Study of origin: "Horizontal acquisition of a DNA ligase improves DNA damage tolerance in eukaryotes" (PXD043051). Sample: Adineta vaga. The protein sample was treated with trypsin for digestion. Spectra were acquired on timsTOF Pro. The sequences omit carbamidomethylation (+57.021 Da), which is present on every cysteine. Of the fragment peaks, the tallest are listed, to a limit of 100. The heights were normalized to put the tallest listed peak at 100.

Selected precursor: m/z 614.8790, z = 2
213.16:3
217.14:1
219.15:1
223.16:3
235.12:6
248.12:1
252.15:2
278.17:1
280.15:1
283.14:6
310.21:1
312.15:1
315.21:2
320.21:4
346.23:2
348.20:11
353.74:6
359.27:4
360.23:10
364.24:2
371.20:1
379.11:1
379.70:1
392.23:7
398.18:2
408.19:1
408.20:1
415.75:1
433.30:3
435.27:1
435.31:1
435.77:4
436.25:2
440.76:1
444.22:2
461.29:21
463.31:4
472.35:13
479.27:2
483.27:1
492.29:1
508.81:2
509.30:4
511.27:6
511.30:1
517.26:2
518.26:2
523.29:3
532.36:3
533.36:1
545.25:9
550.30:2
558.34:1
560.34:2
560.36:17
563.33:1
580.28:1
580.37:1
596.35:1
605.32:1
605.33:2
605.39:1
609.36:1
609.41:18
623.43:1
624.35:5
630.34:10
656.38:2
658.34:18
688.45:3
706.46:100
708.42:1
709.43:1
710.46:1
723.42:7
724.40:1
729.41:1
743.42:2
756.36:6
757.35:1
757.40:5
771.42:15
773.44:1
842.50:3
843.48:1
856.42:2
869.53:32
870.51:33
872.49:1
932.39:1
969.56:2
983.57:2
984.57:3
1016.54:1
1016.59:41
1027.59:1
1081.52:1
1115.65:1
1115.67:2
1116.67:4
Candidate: LVFYPHILVK
Chance of being right: 99%
Not ruled out: none
Elemental formula: C63H97N13O12 | Monoisotopic mass: 1227.7380 Da | Error: +4.5 ppm | Bond coverage: 8 of 9 | Order not shown by the fragments: V9-K10
Annotated peaks: b2 = 213.16; internal PH = 235.12; internal PHI = 348.20; y6 2+ = 353.74; y3 = 359.27; b3 = 360.23; internal YPH = 398.18; internal FYP = 408.19; y7 2+ = 435.27; internal PHIL = 461.29; internal HILV = 463.31; y4 = 472.35; b8 2+ = 492.29; y8 2+ = 508.81; internal YPHI = 511.27; b4 = 523.29; internal FYPH = 545.25; y9 2+ = 558.34; internal PHILV = 560.36; y5 = 609.41; y6 = 706.46; b6 = 757.40; y7 = 869.53; b8 = 983.57; y8 = 1016.59; y9 = 1115.65